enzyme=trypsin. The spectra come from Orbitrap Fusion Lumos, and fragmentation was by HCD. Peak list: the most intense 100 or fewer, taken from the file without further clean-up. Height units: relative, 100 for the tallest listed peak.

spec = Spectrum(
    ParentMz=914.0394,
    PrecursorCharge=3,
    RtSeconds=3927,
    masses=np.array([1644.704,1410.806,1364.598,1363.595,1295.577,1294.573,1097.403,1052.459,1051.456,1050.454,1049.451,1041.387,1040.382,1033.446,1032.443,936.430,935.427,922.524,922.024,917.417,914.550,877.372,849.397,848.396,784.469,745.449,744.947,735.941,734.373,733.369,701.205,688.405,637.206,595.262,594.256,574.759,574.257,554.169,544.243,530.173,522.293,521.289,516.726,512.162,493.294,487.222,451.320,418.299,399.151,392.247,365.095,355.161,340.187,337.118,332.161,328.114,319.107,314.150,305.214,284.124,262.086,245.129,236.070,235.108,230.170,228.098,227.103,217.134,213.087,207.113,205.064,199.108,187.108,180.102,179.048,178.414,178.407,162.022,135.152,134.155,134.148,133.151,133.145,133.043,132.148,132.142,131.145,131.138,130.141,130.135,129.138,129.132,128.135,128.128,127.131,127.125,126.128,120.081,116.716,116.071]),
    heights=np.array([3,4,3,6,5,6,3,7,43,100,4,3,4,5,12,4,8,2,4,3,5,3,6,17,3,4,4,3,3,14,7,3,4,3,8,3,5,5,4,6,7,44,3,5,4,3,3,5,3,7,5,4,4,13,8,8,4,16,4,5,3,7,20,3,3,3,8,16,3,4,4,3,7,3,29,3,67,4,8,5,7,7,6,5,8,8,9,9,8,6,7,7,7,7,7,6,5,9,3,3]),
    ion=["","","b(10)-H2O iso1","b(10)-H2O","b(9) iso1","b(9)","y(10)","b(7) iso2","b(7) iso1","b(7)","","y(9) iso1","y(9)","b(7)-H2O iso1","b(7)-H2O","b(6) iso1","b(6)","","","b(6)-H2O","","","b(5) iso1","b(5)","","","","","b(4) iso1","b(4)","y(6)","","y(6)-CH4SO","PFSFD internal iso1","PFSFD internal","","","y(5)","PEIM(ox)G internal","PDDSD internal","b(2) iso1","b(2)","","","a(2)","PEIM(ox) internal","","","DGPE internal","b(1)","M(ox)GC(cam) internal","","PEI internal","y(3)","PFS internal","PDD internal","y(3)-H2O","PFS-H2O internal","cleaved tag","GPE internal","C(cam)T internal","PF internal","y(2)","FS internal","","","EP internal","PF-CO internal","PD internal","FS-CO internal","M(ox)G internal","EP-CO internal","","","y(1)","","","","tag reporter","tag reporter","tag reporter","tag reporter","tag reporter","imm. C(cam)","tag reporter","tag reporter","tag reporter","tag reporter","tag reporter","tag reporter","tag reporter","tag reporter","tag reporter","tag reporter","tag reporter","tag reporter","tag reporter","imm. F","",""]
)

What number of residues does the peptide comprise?
Residue count: 22.

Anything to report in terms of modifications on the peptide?
Yes, it has a TMTpro tag on the N-terminus, oxidation on M17, carbamidomethylation on C19 and carbamidomethylation on C22.

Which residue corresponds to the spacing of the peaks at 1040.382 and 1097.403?
The observed gap, 57.021, agrees with the residue mass of glycine (G), 57.021.

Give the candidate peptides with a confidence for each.
(tmtpro)-SEPDDSDPFSFDGPEIM(ox)GC(cam)TGC(cam)
Probability: 99%

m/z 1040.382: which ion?
m/z 1040.382: y(9), the last 9 residues (PEIMGCTGC), charge 1+.

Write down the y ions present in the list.
y1, y2, y3, y5, y6, y9 and y10.